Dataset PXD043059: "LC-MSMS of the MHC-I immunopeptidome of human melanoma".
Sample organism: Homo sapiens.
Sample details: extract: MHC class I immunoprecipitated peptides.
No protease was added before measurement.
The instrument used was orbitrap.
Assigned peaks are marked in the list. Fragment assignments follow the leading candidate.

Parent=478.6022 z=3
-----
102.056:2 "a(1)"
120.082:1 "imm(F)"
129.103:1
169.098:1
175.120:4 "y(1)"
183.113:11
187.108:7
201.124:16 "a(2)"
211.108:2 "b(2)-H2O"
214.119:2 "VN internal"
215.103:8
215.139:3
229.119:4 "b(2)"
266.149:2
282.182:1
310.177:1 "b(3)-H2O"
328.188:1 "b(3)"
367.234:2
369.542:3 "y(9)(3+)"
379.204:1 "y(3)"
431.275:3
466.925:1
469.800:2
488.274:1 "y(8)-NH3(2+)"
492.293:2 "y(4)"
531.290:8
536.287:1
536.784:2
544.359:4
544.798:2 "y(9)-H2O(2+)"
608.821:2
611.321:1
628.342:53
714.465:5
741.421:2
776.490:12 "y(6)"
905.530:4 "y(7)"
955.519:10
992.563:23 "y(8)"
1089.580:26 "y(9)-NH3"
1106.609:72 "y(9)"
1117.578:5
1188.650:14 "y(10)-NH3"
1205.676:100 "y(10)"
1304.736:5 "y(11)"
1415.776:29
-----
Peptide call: EVVNSEKRLFGR
Est. probability: 0.99
PTMs: none | Calculated mass: 1432.7787 Da | Error: +4.3 ppm | Explained intensity: 65% | Bond coverage: 9 of 11 | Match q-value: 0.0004 | Protein: Dedicator of cytokinesis protein 10 (DOCK10, Q96BY6) | Protein positions: 1865-1876 | Residues the ladder does not order: K7-R8, F10-G11